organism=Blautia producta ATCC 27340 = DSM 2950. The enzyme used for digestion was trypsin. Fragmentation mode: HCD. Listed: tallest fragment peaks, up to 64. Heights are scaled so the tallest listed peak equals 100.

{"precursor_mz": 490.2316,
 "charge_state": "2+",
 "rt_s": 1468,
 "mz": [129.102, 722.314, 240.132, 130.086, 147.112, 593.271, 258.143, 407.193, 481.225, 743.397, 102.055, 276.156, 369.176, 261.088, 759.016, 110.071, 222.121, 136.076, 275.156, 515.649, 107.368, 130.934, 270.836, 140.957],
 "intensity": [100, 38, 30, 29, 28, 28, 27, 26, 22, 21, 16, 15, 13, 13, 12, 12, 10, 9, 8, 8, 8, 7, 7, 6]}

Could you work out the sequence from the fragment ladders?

The uncharged mass of the precursor at m/z 490.2316 (2+) is 978.449 Da.

y ladder, read from the C-terminal end, beginning with water plus a proton (19.018):
y1 147.112: +128.094 = K
y2 276.156: +129.044 = E
y3 407.193: +131.037 = M
y4 593.271: +186.078 = W
y5 722.314: +129.043 = E
The last y ion falls 257.14 short of MH+, which corresponds to a gap that fits E + K, or R + T (order open)

Result: {257.14}EWMEK, incomplete where a mass is shown.

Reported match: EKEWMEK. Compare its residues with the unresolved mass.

- EK: calculated 257.138, observed 257.14
The whole peptide comes to 978.448 Da, against 978.449 measured.

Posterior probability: 99%
Peak assignments: 129.10 y1-H2O; 722.31 y5; 240.13 b2-H2O; 130.09 y1-NH3; 147.11 y1; 593.27 y4; 258.14 b2; 407.19 y3; 481.23 precursor-H2O^2+; 102.06 a1; 276.16 y2; 369.18 b3-H2O; 261.09 ME internal